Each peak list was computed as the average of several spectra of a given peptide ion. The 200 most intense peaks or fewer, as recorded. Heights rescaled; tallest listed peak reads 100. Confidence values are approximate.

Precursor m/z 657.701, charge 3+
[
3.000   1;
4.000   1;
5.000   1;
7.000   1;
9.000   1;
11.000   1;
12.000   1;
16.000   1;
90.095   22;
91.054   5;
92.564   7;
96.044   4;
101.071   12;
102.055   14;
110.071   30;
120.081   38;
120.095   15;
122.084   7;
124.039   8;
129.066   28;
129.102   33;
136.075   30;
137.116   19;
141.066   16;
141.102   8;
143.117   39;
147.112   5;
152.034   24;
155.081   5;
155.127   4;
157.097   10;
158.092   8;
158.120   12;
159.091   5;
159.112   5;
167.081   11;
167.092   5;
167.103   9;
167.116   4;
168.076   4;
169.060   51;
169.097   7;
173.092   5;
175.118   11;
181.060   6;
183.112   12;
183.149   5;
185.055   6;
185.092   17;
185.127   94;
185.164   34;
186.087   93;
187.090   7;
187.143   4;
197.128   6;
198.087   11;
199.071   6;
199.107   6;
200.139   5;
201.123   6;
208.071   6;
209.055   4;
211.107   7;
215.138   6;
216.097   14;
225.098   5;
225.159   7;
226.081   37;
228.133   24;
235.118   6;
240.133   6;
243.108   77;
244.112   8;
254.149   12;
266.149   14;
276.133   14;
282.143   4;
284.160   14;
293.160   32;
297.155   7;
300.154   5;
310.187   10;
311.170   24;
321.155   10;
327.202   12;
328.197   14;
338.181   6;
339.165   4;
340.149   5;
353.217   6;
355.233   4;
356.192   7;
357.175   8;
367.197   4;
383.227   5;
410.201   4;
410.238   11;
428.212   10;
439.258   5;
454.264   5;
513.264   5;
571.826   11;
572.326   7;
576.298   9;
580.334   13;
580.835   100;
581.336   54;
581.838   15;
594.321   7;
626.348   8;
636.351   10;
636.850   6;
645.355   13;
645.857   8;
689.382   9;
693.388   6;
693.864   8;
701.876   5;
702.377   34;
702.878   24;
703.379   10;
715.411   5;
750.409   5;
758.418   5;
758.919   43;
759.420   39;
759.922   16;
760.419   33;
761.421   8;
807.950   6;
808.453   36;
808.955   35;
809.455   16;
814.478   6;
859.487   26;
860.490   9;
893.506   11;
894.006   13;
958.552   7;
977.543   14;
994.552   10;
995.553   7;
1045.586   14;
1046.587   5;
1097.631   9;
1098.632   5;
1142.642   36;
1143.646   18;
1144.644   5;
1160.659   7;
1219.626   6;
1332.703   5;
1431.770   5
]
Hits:
* GQGIVLNEPSVVAIR(+10)QDR(+10) (0.99)
Share of listed intensity explained: 56%
Fragment ions: 101.07 -> immonium Q | 102.06 -> immonium E | 157.10 -> internal PS-CO | 158.09 -> a2 | 167.08 -> internal PS-H2O | 167.12 -> y1-H2O | 168.08 -> b2-H2O | 169.06 -> b2-NH3 | 185.09 -> internal PS | 185.13 -> y1 | 186.09 -> b2 | 187.09 -> b2 isotope | 200.14 -> internal LN-CO | 225.10 -> b3-H2O | 226.08 -> b3-NH3 | 228.13 -> internal LN | 243.11 -> b3 | 244.11 -> b3 isotope | 266.15 -> internal PSV-H2O | 282.14 -> y2-H2O | 284.16 -> internal PSV | 300.15 -> y2 | 327.20 -> internal VLN | 328.20 -> a4 | 338.18 -> b4-H2O | 339.17 -> b4-NH3 | 356.19 -> b4 | 357.18 -> internal LNE | 383.23 -> internal PSVV | 410.20 -> y3-H2O | 428.21 -> y3 | 439.26 -> y7++ | 454.26 -> internal PSVVA | 571.83 -> y10-H2O++ | 572.33 -> y10-H2O++ isotope | 580.84 -> y10++ | 581.34 -> y10++ isotope | 581.84 -> y10++ 2nd isotope | 594.32 -> y4 | 636.35 -> y11-H2O++ | 636.85 -> y11-H2O++ isotope | 645.36 -> y11++ | 645.86 -> y11++ isotope | 693.86 -> y12-NH3++ | 702.38 -> y12++ | 702.88 -> y12++ isotope | 703.38 -> y12++ 2nd isotope | 750.41 -> y13-NH3++ | 758.92 -> y13++ | 759.42 -> y13++ isotope | 759.92 -> y13++ 2nd isotope | 808.45 -> y14++ | 808.96 -> y14++ isotope | 809.46 -> y14++ 2nd isotope | 893.51 -> y16++ | 894.01 -> y16++ isotope | 1142.64 -> y10-H2O | 1143.65 -> y10-H2O isotope | 1144.64 -> y10-H2O 2nd isotope | 1160.66 -> y10

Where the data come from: The sample comes from Escherichia coli. Spectra were acquired by HCD fragmentation.